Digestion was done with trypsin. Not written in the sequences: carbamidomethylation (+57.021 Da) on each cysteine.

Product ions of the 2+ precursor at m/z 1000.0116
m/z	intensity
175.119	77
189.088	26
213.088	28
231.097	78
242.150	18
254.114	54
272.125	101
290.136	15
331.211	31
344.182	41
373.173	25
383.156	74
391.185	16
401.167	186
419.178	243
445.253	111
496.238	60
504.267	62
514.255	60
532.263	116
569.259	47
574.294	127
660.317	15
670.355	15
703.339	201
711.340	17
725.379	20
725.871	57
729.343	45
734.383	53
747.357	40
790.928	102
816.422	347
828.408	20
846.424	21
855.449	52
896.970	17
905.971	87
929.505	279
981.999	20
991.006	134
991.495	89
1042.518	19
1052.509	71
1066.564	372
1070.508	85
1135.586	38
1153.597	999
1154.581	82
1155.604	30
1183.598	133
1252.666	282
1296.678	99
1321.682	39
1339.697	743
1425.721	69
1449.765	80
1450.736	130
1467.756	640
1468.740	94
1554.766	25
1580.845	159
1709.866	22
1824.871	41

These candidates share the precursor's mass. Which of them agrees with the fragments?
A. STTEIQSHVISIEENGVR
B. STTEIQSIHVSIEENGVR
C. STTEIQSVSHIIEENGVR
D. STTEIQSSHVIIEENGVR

C (STTEIQSVSHIIEENGVR). The number of matched b and y ions is 27 for A, 27 for B, 31 for C and 29 for D.

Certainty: 0.99
Ion assignments:
m/z 175.12: y1+
m/z 189.09: b2+
m/z 213.09: internal TE-H2O
m/z 231.10: internal TE
m/z 242.15: internal IQ
m/z 272.13: b3-H2O+
m/z 290.14: b3+
m/z 331.21: y3+
m/z 344.18: internal TEI
m/z 391.19: a4+
m/z 401.17: b4-H2O+
m/z 419.18: b4+
m/z 445.25: y4+
m/z 504.27: a5+
m/z 514.26: b5-H2O+
m/z 532.26: b5+
m/z 574.29: y5+
m/z 660.32: b6+
m/z 670.36: y12++
m/z 703.34: y6+
m/z 725.38: y13-H2O++
m/z 725.87: y13-NH3++
m/z 729.34: b7-H2O+
m/z 734.38: y13++
m/z 747.36: b7+
m/z 790.93: y14++
m/z 816.42: y7+
m/z 828.41: b8-H2O+
m/z 846.42: b8+
m/z 855.45: y15++
m/z 896.97: y16-H2O++
m/z 905.97: y16++
m/z 929.51: y8+
m/z 991.01: prec-H2O++
m/z 991.50: prec-NH3++
m/z 1042.52: a10+
m/z 1052.51: b10-H2O+
m/z 1066.56: y9+
m/z 1070.51: b10+
m/z 1135.59: y10-H2O+
m/z 1153.60: y10+
m/z 1155.60: a11+
m/z 1183.60: b11+
m/z 1252.67: y11+
m/z 1296.68: b12+
m/z 1321.68: y12-H2O+
m/z 1339.70: y12+
m/z 1425.72: b13+
m/z 1449.77: y13-H2O+
m/z 1450.74: y13-NH3+
m/z 1467.76: y13+
m/z 1554.77: b14+
m/z 1580.85: y14+
m/z 1709.87: y15+